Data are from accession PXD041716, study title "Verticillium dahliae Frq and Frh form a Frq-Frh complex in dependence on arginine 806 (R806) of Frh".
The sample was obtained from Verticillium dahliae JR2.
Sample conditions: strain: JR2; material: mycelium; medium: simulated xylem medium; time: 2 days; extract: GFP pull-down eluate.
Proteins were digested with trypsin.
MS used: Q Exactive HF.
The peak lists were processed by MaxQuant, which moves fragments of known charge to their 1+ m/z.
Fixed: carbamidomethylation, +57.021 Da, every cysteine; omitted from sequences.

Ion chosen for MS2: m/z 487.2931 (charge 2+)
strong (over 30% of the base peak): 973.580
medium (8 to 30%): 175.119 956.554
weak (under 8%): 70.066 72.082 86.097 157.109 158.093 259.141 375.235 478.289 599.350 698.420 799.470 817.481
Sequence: RSLLEVTR (confidence 0.99)
Modified residues: none | Formula: C41H76N14O13 | Theoretical neutral mass: 972.5716 Da | Mass error: +0.0 ppm | Observed mass: 972.572 Da
What each peak is:
ion	m/z
imm(V)	72.08
imm(L/I)	86.10
y1-18	157.11
y1-17	158.09
y1	175.12
y2-17	259.14
y3	375.24
prec-18^2	478.29
b5	599.35
b6	698.42
b7	799.47
y7	817.48
prec	973.58